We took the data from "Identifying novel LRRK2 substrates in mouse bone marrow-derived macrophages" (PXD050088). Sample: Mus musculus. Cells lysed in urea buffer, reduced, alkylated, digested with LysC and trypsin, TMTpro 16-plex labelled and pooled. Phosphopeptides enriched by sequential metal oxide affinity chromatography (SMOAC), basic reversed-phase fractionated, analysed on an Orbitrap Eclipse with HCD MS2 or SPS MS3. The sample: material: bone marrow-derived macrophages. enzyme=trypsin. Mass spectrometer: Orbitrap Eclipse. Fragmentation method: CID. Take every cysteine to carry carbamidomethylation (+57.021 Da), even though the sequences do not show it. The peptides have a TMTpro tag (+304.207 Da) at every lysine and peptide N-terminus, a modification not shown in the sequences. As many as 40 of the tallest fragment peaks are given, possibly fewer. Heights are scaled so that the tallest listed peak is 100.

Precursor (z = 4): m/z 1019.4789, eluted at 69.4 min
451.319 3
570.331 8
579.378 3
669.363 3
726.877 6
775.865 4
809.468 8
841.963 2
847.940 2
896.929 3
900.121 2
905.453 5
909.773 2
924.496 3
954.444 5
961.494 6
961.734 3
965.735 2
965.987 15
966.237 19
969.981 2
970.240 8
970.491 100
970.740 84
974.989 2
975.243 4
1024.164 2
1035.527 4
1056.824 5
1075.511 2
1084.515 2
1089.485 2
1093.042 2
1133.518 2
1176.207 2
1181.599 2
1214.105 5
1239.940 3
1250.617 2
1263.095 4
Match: KASEDES[Phospho]DLEDEEEKS[Phospho]QEDTEQK
Confidence in the match: 0.80
Next best: KAS[Phospho]EDESDLEDEEEKS[Phospho]QEDTEQK (prob. 0.15)
The site of the modification is ambiguous.
Source protein: DNA replication licensing factor MCM3 (Mcm3, P25206)
Protein positions: 666-688
Neutral mass: 4073.886 Da
Peaks accounted for (first sequence):
451.32 → y1
570.33 → b5(2+)
579.38 → y2
669.36 → b7-98(2+)
726.88 → b8-98(2+)
775.87 → b8(2+)
809.47 → y4
841.96 → y9-98(2+)
847.94 → b10-98(2+)
896.93 → b10(2+)
905.45 → b11-98(2+)
909.77 → b15(3+)
924.50 → y5
954.44 → b11(2+)
969.98 → b12-98(2+)
1035.53 → y6-18
1075.51 → y12-18(2+)
1084.52 → y12(2+)
1089.49 → b19(3+)
1093.04 → y13-98(2+)
1133.52 → y13-17(2+)
1181.60 → y7
1214.11 → y15-98(2+)
1250.62 → y8-98
1263.10 → y15(2+)